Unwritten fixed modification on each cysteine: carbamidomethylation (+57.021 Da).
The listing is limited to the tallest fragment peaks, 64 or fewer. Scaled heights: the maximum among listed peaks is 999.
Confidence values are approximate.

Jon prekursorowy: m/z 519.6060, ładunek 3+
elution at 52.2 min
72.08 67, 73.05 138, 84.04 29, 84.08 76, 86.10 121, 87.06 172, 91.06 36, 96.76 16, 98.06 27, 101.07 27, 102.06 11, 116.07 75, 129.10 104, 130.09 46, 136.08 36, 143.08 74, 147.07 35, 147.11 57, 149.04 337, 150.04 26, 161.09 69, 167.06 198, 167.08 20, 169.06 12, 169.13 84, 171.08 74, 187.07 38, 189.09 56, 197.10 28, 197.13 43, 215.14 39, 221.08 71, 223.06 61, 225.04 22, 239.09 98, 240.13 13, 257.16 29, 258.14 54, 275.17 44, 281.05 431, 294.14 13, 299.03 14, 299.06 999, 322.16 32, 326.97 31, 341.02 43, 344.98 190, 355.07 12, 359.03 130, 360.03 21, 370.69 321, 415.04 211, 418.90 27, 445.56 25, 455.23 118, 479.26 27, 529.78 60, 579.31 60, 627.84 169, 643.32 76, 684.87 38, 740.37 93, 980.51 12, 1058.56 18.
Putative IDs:
1. STNPVTSRPNVEQK	90%
Modifications: none
Mass error: +0.5 ppm
Matched intensity: 23%
Bonds covered: 7 of 13
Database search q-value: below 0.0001
Protein match: Uncharacterized protein (TRIADDRAFT_59660, B3S633)
Fragment ions:
72.08 67 Imm-V, 73.05 138 ?, 84.04 29 Imm-E-H2O, 84.08 76 Imm-K-NH3, 86.10 121 ?, 87.06 172 Imm-N, 91.06 36 ?, 96.76 16 ?, 98.06 27 ?, 101.07 27 Imm-Q, 102.06 11 Imm-E, 116.07 75 ?, 129.10 104 y1-H2O, 130.09 46 y1-NH3, 136.08 36 ?, 143.08 74 ?, 147.07 35 ?, 147.11 57 y1, 149.04 337 ?, 150.04 26 ?, 161.09 69 a2, 167.06 198 ?, 167.08 20 ?, 169.06 12 ?, 169.13 84 ?, 171.08 74 b2-H2O, 187.07 38 ?, 189.09 56 b2, 197.10 28 ?, 197.13 43 ?, 215.14 39 ?, 221.08 71 ?, 223.06 61 ?, 225.04 22 ?, 239.09 98 ?, 240.13 13 ?, 257.16 29 y2-H2O, 258.14 54 y2-NH3, 275.17 44 y2, 281.05 431 ?, 294.14 13 ?, 299.03 14 ?, 299.06 999 ?, 322.16 32 ?, 326.97 31 ?, 341.02 43 ?, 344.98 190 ?, 355.07 12 ?, 359.03 130 ?, 360.03 21 ?, 370.69 321 ?, 415.04 211 ?, 418.90 27 y11^3, 445.56 25 ?, 455.23 118 ?, 479.26 27 y8^2, 529.78 60 y9^2, 579.31 60 y10^2, 627.84 169 y11^2, 643.32 76 ?, 684.87 38 y12^2, 740.37 93 ?, 980.51 12 ?, 1058.56 18 y9.

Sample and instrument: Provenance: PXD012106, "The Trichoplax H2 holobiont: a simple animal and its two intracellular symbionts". The sample was obtained from Trichoplax sp. H2. Experimental condition: material: whole animals. Proteins were proteolysed with trypsin. Instrument = Q Exactive; fragmentation = HCD.